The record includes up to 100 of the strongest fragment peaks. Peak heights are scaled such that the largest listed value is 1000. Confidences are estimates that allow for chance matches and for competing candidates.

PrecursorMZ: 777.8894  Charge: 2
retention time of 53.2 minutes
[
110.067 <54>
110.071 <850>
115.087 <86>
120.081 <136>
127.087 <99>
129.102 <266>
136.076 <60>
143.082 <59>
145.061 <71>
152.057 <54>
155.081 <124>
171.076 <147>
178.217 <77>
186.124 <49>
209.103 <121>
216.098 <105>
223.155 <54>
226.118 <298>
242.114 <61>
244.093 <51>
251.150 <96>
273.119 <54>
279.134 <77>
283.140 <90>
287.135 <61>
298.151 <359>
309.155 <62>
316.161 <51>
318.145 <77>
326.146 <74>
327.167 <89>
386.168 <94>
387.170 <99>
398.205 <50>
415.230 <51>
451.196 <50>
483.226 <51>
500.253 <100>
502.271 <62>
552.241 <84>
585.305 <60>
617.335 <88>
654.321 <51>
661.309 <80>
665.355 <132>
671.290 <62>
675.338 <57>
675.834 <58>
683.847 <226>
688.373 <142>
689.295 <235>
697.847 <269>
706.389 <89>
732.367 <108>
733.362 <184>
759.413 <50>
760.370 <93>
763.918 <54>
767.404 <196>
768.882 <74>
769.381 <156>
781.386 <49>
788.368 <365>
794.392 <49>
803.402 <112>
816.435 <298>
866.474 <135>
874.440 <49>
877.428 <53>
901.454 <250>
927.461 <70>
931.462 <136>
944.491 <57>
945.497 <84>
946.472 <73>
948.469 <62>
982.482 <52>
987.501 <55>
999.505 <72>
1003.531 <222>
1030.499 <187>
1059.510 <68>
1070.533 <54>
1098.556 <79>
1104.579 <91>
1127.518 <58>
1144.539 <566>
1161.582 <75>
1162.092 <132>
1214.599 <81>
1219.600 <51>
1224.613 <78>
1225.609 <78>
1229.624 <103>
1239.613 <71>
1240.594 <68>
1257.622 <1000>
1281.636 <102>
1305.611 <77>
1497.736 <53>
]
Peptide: [Gln->pyro-Glu]-QNPQTHVIENLHAA
Assignment confidence: secure
Other possibilities: nothing close
Modified residues: cyclisation to pyroglutamate on the N-terminus | Elemental formula: C67H103N21O22 | Error: +3.6 ppm | Bond coverage: 11 of 13 | Protein's organism: Homo sapiens | Observed mass: 1553.764 Da | Residues the ladder does not order: Q1-N2, P3-Q4
Explained peaks: b11 (1257.622); H immonium (110.071); b10 (1144.539); b7 (788.368); y3 (298.151); PQ internal (226.118); b12²⁺ (697.847); b8 (901.454); b6 (689.295); y9 (1003.531); y7 (767.404); b9 (1030.499); b13²⁺ (733.362); parent-NH3²⁺ (769.381); y8 (866.474); y12²⁺ (665.355); HA internal (209.103); EN-CO internal (216.098); a11 (1229.624); LH internal (251.150); a7 (760.370); y10 (1104.579); PQT internal (327.167); b5 (552.241); a6 (661.309); parent-H2O²⁺ (768.882); b11-H2O (1239.613); b11-NH3 (1240.594); y9²⁺ (502.271); PQT-H2O internal (309.155); b6-H2O (671.290); y2-H2O (143.082); b10-NH3 (1127.518); LH-CO internal (223.155); EN internal (244.093); y6 (654.321); b4 (451.196)

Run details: Organism of origin: Homo sapiens. Recorded for this sample: extract: HLA-I bound peptides (immunoprecipitation). The peptides were analyzed without enzymatic digestion. The spectra come from Orbitrap Fusion Lumos, and fragmentation was by HCD.